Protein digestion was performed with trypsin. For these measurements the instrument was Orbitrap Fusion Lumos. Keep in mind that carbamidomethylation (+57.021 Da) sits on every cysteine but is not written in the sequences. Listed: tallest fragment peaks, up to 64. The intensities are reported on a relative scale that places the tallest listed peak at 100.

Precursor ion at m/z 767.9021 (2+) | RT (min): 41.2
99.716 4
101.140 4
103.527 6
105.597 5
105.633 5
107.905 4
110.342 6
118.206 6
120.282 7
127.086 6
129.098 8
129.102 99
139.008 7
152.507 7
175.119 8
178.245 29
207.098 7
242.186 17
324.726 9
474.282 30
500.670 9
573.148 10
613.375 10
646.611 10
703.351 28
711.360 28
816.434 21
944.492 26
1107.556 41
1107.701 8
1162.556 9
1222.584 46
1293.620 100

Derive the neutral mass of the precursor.
M = (m/z − 1.00728) × 2 = 1533.790 Da.

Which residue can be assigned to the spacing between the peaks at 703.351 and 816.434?
The interval measures 113.083 and matches leucine or isoleucine (L/I), residue mass 113.084.

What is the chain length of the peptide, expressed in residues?
A total of 12 residues.

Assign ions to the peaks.
y(1) +R at 175.12, y(3) +WL at 474.28, y(5) +ND at 703.35, y(6) +I at 816.43, y(7) +Q at 944.49, y(8) +Y at 1107.56, y(9) +D at 1222.58, y(10) +A at 1293.62, y(11)(2+) +K at 711.36, b(2) +LK at 242.19

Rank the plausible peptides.
1) LKADYQINDWLR | secure

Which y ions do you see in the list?
y1, y3, y5, y6, y7, y8, y9, y10 and y11.